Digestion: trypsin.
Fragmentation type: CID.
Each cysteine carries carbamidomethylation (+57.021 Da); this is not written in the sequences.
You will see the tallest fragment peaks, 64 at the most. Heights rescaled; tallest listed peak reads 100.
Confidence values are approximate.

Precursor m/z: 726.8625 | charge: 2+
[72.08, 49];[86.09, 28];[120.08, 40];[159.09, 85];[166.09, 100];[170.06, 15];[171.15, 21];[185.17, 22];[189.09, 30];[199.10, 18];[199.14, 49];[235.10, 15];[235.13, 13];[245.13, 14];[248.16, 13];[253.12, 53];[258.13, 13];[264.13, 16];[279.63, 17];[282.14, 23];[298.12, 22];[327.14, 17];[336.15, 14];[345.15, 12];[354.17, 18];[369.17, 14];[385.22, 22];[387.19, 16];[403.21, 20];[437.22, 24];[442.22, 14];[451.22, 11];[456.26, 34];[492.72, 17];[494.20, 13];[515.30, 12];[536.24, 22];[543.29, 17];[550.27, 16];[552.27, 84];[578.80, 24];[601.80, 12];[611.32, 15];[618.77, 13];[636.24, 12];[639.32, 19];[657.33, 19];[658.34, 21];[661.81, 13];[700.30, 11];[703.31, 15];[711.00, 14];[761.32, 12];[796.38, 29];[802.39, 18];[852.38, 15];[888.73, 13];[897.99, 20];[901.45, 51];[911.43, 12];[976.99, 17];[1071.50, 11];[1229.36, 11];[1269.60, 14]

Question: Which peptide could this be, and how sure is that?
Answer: VVWASNPFPTTSF (0.99)

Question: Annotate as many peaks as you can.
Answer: 72.08 imm V, 120.08 imm F, 159.09 imm W, 166.09 y1, 171.15 a2, 189.09 internal TS, 199.14 b2, 245.13 internal PF, 253.12 y2, 336.15 y3-H2O, 354.17 y3, 385.22 b3, 387.19 internal PTTS, 456.26 b4, 543.29 b5, 552.27 y5, 639.32 b6-H2O, 657.33 b6, 796.38 y7, 901.45 b8

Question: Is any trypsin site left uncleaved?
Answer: No site was missed.

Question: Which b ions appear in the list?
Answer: b2, b3, b4, b5, b6 and b8.

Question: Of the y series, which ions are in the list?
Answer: y1, y2, y3, y5 and y7.